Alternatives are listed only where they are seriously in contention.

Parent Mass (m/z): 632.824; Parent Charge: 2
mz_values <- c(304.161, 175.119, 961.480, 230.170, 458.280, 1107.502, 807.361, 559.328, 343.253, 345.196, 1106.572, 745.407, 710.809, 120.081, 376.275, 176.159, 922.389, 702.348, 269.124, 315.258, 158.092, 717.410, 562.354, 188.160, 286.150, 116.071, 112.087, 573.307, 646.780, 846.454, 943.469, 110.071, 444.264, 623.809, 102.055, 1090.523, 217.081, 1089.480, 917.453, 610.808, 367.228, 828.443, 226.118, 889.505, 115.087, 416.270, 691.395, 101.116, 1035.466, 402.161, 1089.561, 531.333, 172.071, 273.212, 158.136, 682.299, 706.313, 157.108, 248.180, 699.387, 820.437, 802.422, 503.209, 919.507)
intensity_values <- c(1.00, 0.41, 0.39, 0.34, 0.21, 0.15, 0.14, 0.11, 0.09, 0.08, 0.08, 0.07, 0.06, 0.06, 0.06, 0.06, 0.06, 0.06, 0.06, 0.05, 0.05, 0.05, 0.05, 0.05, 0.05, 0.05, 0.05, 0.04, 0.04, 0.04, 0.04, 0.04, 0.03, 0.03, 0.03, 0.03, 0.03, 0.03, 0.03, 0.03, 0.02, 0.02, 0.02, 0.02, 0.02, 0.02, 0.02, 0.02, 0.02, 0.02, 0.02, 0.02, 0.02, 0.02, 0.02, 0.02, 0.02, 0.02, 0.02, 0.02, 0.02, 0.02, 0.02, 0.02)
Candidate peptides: {"[TMT6plex]-LDTWTDER": 0.99}
PTMs: a TMT 6/10/11-plex tag on the N-terminus
Matched intensity: 71%
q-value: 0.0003
Protein: Uncharacterized protein (NEMVEDRAFT_v1g85128, A7RKJ9)
Location: 62-69
Neutral mass: 1263.633 Da
Residues whose order the peaks leave open: none
Peak assignments:
304.161,y2
175.119,y1
961.480,b6
230.170,tag ion
458.280,b2
807.361,y6
559.328,b3
343.253,b1
745.407,b4
922.389,y7
315.258,a1
158.092,y1-NH3
717.410,a4
286.150,y2-H2O
112.087,R-NH3 immonium
846.454,b5
943.469,b6-H2O
623.809,p-H2O^2
102.055,E immonium
1090.523,b7
217.081,int(DT)
828.443,b5-H2O
402.161,y3-NH3
531.333,a3
706.313,y5
157.108,y1-H2O
503.209,y4-NH3

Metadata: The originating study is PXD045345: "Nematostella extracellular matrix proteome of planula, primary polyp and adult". The biological source of the sample is Nematostella vectensis. Experimental condition: material: decellularized mesoglea (extracellular matrix). The digesting enzyme was trypsin. The measurements were made on Q Exactive.